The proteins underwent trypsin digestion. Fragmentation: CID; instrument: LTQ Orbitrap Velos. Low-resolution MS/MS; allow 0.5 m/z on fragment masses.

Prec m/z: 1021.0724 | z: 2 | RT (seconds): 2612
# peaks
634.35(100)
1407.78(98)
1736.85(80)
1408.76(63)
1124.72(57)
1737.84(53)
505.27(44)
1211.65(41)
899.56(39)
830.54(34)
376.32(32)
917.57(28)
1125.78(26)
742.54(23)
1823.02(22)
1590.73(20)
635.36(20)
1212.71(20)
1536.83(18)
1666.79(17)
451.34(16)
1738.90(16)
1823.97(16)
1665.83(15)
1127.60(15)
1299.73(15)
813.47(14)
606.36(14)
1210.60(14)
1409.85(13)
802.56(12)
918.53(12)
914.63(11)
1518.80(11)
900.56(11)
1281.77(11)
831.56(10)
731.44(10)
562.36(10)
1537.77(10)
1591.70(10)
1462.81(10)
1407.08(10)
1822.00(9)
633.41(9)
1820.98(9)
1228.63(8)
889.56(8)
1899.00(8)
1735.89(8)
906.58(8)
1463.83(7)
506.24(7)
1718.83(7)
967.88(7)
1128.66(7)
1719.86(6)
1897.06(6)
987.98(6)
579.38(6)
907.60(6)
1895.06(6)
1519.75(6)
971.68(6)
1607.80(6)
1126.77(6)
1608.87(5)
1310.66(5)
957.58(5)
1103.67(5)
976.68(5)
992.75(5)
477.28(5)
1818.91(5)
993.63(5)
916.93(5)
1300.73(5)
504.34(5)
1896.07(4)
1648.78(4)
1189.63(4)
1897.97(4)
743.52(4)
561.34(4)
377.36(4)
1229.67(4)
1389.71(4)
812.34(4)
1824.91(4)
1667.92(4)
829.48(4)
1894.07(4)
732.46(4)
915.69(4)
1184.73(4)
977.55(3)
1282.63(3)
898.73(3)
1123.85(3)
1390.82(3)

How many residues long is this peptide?
Residue count: 13.

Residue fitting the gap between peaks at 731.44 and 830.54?
Measured gap 99.10 versus residue mass 99.07: a match to valine (V).

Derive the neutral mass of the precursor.
Take the m/z, subtract 1.00728, multiply what remains by 2, and you get 2040.130 Da.

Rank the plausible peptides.
[+304.2054]-AEEPVSPLTAYQK[+304.2054] 99%

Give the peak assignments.
| m/z | ion |
|---|---|
| 451.34 | y1 |
| 579.38 | y2 |
| 742.54 | y3 |
| 813.47 | y4 |
| 914.63 | y5 |
| 1124.72 | y7 |
| 1211.65 | y8 |
| 1310.66 | y9 |
| 1407.78 | y10 |
| 1536.83 | y11 |
| 1665.83 | y12 |
| 376.32 | b1 |
| 505.27 | b2 |
| 634.35 | b3 |
| 731.44 | b4 |
| 830.54 | b5 |
| 917.57 | b6 |
| 1127.60 | b8 |
| 1228.63 | b9 |
| 1299.73 | b10 |
| 1462.81 | b11 |
| 1590.73 | b12 |
| 561.34 | y2-H2O |
| 562.36 | y2-NH3 |
| 1389.71 | y10-H2O |
| 1518.80 | y11-H2O |
| 1648.78 | y12-NH3 |
| 899.56 | b6-H2O |
| 1210.60 | b9-H2O |
| 1281.77 | b10-H2O |
| 477.28 | a2 |
| 606.36 | a3 |
| 802.56 | a5 |
| 889.56 | a6 |
| 377.36 | b1 13C |
| 506.24 | b2 13C |
| 635.36 | b3 13C |
| 732.46 | b4 13C |
| 743.52 | y3 13C |
| 831.56 | b5 13C |
| 900.56 | b6-H2O 13C |
| 915.69 | y5 13C |
| 918.53 | b6 13C |
| 1125.78 | y7 13C |
| 1128.66 | b8 13C |
| 1212.71 | y8 13C |
| 1229.67 | b9 13C |
| 1282.63 | b10-H2O 13C |
| 1300.73 | b10 13C |
| 1408.76 | y10 13C |
| 1463.83 | b11 13C |
| 1537.77 | y11 13C |
| 1591.70 | b12 13C |
| 1666.79 | y12 13C |

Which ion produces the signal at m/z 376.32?
The peak at m/z 376.32 comes from b1, that is, the first residue (A), charge 1+.